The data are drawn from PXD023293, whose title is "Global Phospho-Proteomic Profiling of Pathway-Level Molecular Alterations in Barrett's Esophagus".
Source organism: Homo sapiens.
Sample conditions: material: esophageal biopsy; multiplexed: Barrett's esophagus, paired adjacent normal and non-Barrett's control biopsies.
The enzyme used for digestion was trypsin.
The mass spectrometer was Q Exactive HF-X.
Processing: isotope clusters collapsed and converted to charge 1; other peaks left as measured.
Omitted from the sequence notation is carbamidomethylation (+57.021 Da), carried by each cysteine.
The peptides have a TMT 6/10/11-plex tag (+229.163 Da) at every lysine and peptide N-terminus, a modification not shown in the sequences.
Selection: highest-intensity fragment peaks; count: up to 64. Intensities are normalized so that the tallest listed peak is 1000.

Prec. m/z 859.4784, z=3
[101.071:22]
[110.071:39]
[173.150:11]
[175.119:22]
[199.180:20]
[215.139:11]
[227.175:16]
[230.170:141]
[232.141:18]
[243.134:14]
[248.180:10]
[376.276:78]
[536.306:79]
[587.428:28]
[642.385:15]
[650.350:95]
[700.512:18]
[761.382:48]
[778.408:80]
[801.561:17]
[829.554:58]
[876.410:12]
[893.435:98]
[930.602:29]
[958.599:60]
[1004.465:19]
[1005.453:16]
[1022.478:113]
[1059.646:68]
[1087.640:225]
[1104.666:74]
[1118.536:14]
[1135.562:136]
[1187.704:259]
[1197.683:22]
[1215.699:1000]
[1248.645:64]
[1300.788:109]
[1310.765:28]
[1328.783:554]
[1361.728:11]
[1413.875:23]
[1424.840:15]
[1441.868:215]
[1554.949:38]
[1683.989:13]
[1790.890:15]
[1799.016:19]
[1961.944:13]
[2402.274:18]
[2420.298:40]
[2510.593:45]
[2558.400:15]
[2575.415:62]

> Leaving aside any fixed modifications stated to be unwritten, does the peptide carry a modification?
No modification to report.

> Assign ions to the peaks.
376.276 = y1; 536.306 = y2; 650.350 = y3; 778.408 = y4; 893.435 = y5; 1022.478 = y6; 1135.562 = y7; 1248.645 = y8; 1361.728 = y9; 587.428 = b1; 700.512 = b2; 829.554 = b3; 958.599 = b4; 1087.640 = b5; 1215.699 = b6; 1328.783 = b7; 1441.868 = b8; 1554.949 = b9; 1683.989 = b10; 1799.016 = b11; 761.382 = y4-17; 876.410 = y5-17; 1004.465 = y6-18; 1005.453 = y6-17; 1118.536 = y7-17; 1197.683 = b6-18; 1310.765 = b7-18; 1424.840 = b8-17; 801.561 = a3; 930.602 = a4; 1059.646 = a5; 1187.704 = a6; 1300.788 = a7; 1413.875 = a8; 199.180 = II-28 internal; 215.139 = LE-28 internal; 227.175 = II internal; 243.134 = LE internal; 101.071 = immonium Q; 230.170 = tag ion

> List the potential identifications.
KLEEEQIILEDQNCK
Estimated confidence: 99%

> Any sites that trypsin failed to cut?
1 found, after K1.

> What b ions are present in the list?
b1, b2, b3, b4, b5, b6, b7, b8, b9, b10 and b11.

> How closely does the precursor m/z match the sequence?
m/z (calc) = 859.4785; error = -0.1 ppm.

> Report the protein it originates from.
Myosin-9 (MYH9, P35579), residues 975 to 989.